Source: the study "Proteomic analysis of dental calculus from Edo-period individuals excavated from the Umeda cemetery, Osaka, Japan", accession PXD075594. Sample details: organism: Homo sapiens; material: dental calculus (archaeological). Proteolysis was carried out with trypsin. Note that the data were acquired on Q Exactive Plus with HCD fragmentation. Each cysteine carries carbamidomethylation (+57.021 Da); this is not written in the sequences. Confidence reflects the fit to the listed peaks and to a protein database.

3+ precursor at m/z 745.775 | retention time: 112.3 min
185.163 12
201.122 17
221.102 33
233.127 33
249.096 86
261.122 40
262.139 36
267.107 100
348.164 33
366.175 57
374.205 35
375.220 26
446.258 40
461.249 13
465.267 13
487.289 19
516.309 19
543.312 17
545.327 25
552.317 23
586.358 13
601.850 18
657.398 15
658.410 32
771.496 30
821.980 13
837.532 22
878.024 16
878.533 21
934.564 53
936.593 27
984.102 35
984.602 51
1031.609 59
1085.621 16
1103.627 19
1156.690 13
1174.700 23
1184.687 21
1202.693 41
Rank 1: EHVLLARQVGVPYILVALN(deam)K isolated at M+2
Estimated probability: 0.60
Observed mass: 2234.303 Da (M+2 peak)
Interpreted peaks: internal-PY-CO at 233.127, b2-H2O at 249.096, internal-PY at 261.122, y2 at 262.139, b2 at 267.107, b3-H2O at 348.164, b3 at 366.175, internal-PYI at 374.205, y3 at 375.220, y4 at 446.258, b4-H2O at 461.249, b8-H2O^2+ at 465.267, internal-PYIL at 487.289, y9^2+ at 516.309, b10-H2O^2+ at 543.312, y5 at 545.327, b10^2+ at 552.317, internal-PYILV at 586.358, b11^2+ at 601.850, internal-PYILVA at 657.398, y6 at 658.410, y7 at 771.496, y16^2+ at 878.024, y16^2+ isotope at 878.533, y8 at 934.564, y18^2+ at 984.102, y18^2+ isotope at 984.602, y9 at 1031.609, b10-H2O at 1085.621, b10 at 1103.627, a11 at 1174.700, b11-H2O at 1184.687, b11 at 1202.693